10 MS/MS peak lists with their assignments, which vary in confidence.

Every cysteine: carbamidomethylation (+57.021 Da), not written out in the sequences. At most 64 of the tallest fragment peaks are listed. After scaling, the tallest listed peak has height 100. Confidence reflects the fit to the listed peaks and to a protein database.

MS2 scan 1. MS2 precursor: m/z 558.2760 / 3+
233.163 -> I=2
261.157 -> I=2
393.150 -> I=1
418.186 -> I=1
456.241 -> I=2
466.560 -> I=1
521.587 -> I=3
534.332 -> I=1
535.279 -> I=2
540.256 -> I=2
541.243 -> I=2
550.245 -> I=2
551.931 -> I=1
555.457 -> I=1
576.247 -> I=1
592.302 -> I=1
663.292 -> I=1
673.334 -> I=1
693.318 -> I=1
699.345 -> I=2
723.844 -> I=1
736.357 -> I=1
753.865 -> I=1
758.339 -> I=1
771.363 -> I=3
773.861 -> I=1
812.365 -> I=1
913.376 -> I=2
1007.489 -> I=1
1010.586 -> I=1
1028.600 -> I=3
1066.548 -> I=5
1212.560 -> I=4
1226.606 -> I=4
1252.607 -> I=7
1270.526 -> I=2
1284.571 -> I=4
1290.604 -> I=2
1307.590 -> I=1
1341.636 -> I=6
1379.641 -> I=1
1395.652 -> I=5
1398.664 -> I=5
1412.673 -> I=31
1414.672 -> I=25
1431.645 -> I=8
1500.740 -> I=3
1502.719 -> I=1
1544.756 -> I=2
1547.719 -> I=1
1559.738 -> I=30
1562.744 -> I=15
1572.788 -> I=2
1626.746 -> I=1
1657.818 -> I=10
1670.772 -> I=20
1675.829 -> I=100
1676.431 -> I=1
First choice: no reliable match

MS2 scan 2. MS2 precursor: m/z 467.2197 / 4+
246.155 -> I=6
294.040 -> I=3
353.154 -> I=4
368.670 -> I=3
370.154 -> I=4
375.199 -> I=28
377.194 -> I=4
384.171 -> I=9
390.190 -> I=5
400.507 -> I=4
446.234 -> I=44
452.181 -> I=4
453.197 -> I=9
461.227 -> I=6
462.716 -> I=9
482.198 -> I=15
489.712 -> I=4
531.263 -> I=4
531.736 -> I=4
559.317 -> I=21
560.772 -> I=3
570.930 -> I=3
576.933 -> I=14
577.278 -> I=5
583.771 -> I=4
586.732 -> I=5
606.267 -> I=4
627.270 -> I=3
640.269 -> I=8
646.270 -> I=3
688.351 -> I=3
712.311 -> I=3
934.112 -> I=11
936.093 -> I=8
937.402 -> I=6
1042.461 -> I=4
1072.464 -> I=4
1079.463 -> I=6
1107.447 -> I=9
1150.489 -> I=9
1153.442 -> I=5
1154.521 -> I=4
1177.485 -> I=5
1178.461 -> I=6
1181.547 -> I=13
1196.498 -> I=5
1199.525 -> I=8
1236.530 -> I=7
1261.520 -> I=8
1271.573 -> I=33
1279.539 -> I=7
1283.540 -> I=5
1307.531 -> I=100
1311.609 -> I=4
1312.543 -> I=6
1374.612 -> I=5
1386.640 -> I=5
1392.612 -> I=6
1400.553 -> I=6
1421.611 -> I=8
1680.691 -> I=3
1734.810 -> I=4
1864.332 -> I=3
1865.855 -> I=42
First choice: unassigned

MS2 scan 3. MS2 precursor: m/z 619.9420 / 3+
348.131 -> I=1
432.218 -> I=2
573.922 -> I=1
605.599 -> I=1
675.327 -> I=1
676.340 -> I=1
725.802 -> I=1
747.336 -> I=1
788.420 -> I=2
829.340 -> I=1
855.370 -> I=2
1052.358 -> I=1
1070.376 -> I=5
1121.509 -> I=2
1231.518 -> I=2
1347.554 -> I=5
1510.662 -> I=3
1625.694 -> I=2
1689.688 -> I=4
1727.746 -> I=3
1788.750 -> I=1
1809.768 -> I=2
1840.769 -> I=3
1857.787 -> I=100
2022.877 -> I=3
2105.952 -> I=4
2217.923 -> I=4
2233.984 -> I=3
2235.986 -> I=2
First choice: MTDQEAIQDLWQWR and a potassium ion in place of a proton (+37.956 Da), position not fixed by the fragments (40%)
Fragment annotation: 675.33 is y4, 788.42 is y5, 1510.66 is y11, 1625.69 is y12, 1070.38 is b9, 747.34 is y11-17^2, 855.37 is y13-17^2, 1052.36 is b9-18, 1857.79 is parent

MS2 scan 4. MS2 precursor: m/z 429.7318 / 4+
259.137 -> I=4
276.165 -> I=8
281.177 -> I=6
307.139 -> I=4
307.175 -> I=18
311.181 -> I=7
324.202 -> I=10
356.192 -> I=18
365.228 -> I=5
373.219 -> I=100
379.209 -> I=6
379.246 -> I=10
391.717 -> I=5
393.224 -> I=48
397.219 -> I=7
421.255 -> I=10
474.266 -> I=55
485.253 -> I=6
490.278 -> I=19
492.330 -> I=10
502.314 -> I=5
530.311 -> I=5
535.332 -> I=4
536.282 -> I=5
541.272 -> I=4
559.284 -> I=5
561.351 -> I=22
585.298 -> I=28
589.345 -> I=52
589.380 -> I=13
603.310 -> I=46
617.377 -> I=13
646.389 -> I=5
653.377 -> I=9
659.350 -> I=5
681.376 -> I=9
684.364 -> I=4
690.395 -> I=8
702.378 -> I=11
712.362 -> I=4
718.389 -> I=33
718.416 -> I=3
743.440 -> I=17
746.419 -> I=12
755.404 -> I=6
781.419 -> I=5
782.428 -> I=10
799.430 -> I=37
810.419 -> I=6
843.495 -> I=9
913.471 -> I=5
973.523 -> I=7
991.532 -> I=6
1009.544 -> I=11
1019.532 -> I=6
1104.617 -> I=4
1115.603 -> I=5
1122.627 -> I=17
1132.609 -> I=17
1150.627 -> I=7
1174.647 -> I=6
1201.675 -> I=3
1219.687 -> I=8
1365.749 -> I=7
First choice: no confident match

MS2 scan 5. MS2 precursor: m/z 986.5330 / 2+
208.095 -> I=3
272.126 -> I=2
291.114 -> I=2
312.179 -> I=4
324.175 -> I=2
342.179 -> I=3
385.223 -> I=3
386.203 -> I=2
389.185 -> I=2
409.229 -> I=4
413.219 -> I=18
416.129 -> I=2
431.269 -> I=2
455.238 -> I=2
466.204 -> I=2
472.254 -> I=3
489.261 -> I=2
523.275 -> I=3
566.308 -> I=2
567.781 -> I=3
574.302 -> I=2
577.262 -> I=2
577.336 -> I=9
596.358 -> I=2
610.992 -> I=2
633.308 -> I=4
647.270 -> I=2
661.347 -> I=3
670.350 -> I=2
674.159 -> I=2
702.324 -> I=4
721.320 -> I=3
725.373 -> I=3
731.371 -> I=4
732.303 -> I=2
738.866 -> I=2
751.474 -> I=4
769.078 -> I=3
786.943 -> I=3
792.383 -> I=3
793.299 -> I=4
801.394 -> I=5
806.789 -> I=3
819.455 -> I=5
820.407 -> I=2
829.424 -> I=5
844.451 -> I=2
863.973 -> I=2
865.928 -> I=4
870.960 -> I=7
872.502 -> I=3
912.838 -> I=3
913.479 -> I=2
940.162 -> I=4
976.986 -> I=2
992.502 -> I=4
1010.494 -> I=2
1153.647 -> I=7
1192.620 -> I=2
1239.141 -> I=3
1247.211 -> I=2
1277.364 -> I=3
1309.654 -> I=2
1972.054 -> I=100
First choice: PMALYGSVPVLLAHNPHR (98%)
Modified residues: none
Precursor error: +0.1 ppm
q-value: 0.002
Species: Homo sapiens
Residues whose order the peaks leave open: P1-M2, A3-L4, Y5-G6, S7-V8, P9-L11, A13-H14, H17-R18
Fragment annotation: 312.18 is y2, 409.23 is y3, 523.28 is y4, 731.37 is y6, 844.45 is y7, 1153.65 is y10, 577.34 is y10^2, 872.50 is y16^2, 413.22 is b4, 633.31 is b6, 863.97 is y16-17^2, 702.32 is b7-18, 801.39 is b8-18, 1972.05 is parent

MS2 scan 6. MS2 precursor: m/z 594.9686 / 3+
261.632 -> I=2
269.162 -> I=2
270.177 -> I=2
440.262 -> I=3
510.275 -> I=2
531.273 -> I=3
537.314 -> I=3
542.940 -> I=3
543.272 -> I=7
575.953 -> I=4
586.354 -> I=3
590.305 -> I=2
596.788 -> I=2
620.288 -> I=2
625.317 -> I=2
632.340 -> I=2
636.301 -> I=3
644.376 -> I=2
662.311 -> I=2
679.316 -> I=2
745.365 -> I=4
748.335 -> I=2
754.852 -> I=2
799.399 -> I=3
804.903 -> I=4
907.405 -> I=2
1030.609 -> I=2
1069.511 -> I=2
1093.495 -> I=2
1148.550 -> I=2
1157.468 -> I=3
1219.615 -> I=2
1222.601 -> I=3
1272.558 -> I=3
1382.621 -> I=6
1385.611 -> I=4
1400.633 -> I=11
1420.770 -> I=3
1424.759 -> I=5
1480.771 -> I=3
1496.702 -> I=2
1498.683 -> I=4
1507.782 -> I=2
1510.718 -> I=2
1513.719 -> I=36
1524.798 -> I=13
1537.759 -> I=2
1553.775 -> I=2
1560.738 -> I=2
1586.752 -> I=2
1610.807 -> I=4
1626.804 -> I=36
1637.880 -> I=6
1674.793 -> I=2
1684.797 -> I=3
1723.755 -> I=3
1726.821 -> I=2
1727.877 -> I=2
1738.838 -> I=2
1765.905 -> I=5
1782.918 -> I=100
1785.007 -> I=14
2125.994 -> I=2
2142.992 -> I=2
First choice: GVLLEIEDLQVNQFK + a calcium ion in place of two protons (+37.947 Da) (site open) (40%)
Fragment annotation: 636.30 is y10^2, 1400.63 is y11, 1513.72 is y12, 1626.80 is y13, 542.94 is y13^3, 907.41 is b8, 1148.55 is b10, 1382.62 is y11-18, 1496.70 is y12-17, 804.90 is y13-18^2

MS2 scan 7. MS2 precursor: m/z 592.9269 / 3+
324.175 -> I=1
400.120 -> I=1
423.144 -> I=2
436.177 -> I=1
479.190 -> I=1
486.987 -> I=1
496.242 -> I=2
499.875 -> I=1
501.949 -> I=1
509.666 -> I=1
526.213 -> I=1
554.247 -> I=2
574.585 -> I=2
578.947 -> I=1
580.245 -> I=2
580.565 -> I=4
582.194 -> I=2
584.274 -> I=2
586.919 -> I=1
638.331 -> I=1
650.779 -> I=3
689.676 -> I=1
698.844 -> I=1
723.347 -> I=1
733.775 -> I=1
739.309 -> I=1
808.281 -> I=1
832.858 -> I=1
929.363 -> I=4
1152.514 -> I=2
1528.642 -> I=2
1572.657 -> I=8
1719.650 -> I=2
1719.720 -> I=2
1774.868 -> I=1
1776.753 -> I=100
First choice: GFGTDEQAIIDCLGSR and a potassium ion in place of a proton (+37.956 Da), position not fixed by the fragments (40%)
Fragment annotation: 1572.66 is y14, 1719.72 is y15, 586.92 is parent-18^3, 1776.75 is parent

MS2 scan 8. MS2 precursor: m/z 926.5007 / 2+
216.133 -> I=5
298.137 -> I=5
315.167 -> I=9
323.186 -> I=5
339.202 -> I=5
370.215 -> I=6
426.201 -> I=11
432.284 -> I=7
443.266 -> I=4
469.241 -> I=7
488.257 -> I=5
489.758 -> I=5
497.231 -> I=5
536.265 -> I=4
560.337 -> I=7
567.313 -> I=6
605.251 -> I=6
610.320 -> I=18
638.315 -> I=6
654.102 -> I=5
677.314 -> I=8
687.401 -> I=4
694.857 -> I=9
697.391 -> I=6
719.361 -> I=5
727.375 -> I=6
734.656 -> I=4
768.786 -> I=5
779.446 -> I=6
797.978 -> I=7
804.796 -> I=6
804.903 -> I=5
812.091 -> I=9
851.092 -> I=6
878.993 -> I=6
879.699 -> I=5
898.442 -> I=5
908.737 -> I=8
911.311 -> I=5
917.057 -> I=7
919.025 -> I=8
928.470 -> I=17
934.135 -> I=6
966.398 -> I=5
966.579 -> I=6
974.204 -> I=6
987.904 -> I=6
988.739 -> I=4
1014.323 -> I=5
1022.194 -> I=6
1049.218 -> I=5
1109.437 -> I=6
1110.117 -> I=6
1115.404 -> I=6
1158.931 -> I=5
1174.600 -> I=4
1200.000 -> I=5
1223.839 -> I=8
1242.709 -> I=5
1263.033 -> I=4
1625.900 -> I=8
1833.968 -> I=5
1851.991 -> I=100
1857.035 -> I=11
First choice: PEAQALGLEVFHAGTALK (75%)
Fragment annotation: 432.28 is y4, 560.34 is y6, 697.39 is y7, 1242.71 is y12, 1625.90 is y16, 298.14 is b3, 426.20 is b4, 497.23 is b5, 610.32 is b6, 638.32 is b12-17^2, 469.24 is a5, 1851.99 is parent

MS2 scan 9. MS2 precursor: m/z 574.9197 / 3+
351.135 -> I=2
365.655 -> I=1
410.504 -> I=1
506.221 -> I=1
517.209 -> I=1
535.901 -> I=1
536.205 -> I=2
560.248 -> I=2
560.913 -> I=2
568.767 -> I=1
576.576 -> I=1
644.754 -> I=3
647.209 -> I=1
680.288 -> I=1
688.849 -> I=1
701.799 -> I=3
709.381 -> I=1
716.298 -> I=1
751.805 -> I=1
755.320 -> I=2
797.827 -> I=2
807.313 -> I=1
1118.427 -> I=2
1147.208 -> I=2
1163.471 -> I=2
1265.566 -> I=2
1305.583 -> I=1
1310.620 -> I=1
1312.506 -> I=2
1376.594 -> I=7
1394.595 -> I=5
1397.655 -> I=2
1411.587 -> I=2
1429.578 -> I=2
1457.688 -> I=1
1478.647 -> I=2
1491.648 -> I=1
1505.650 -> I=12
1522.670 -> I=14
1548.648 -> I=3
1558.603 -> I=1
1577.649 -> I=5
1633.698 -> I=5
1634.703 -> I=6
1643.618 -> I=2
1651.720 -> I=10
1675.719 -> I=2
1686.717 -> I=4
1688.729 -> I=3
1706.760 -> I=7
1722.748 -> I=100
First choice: AEQEEEFISNTLFK with a calcium ion in place of two protons (+37.947 Da) (unlocalised) (90%)
Species: Homo sapiens
Fragment annotation: 709.38 is y6, 568.77 is y9^2, 1265.57 is y10, 1394.60 is y11, 1522.67 is y12, 1651.72 is y13, 1429.58 is b12, 560.25 is y9-17^2, 1376.59 is y11-18, 1505.65 is y12-17, 1633.70 is y13-18, 1634.70 is y13-17, 1411.59 is b12-18, 1722.75 is parent

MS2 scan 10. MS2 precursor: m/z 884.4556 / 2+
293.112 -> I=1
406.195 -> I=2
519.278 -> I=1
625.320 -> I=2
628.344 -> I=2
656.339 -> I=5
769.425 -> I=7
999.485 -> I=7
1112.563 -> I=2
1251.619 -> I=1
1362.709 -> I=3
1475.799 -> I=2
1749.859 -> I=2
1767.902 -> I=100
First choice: YEILHLPNLNEEQR (90%)
Modified residues: none
Precursor error: +0.8 ppm
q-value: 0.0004
Species: Staphylococcus aureus
Residues whose order the peaks leave open: Y1-E2, P7-R14
Fragment annotation: 999.49 is y8, 1112.56 is y9, 625.32 is y10^2, 1362.71 is y11, 1475.80 is y12, 293.11 is b2, 406.20 is b3, 519.28 is b4, 656.34 is b5, 769.43 is b6, 628.34 is a5, 1767.90 is parent

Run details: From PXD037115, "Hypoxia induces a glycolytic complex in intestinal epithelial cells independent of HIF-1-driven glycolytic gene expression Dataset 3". The sample originates from Homo sapiens. The study asks how hypoxia promotes glycolysis beyond HIF-1-driven transcription of glycolytic enzymes. Rate-limiting glycolytic enzymes were immunoprecipitated from Caco-2 intestinal epithelial cells kept in normoxia or hypoxia (1% O2), and their interactomes were analysed by mass spectrometry. The digest was prepared with trypsin. Mass spectrometer: Q Exactive. Note that fragments of known charge are reported as if singly charged.